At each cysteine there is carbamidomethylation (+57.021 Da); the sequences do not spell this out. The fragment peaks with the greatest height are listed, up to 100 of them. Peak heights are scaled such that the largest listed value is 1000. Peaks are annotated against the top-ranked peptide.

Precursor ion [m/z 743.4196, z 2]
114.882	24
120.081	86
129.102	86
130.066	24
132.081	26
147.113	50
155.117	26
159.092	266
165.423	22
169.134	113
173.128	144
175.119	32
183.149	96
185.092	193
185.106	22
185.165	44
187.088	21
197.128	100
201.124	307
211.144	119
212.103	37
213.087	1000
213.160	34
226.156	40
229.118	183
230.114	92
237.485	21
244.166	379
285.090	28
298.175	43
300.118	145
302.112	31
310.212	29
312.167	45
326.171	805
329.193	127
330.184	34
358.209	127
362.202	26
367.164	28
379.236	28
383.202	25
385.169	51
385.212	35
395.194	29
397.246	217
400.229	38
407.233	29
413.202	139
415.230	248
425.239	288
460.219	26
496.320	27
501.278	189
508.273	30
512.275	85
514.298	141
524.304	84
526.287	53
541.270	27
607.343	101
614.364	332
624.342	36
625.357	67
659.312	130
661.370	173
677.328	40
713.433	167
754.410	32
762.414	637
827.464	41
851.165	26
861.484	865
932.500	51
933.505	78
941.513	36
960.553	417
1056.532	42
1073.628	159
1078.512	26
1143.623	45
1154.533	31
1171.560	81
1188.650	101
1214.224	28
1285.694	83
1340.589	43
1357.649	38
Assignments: {"147.113": "y1", "244.166": "y2", "358.209": "y3", "415.230": "y4", "514.298": "y5", "661.370": "y6", "762.414": "y7", "861.484": "y8", "960.553": "y9", "1073.628": "y10", "201.124": "b2", "298.175": "b3", "413.202": "b4", "526.287": "b5", "625.357": "b6", "129.102": "y1-H2O", "226.156": "y2-H2O", "395.194": "b4-H2O", "508.273": "b5-H2O", "607.343": "b6-H2O", "173.128": "a2", "185.092": "int(SP)", "185.165": "int(LV-CO)", "212.103": "int(NP)", "213.087": "int(PD)", "213.160": "int(LV)", "229.118": "int(DL)", "300.118": "int(SPD)", "326.171": "int(PDL)", "425.239": "int(PDLV)", "524.304": "int(PDLVV)", "120.081": "Imm-F"}
Ranking:
1. LSPDLVVTFVGNPK (confidence 99%)
Elemental formula: C69H112N16O20
Monoisotopic mass: 1484.8239 Da
Bond coverage: 12 of 13
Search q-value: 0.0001
Probable second peptide in the scan: QTTAFGAPVWDDNNVITAGPR/3 at m/z 744.03, with y1 175.119, b2 230.114, y3 329.193, y4 400.229, y5 501.278, y6 614.364, b7 677.328, y7 713.433, y9 941.513, y12 1357.649

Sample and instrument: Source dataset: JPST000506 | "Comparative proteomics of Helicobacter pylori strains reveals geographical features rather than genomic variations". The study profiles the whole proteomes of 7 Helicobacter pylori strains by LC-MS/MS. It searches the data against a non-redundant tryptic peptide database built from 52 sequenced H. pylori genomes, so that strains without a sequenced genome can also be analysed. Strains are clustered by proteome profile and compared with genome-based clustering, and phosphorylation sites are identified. Conditions of this sample: organism: Helicobacter pylori. Enzymatic digestion was performed using trypsin.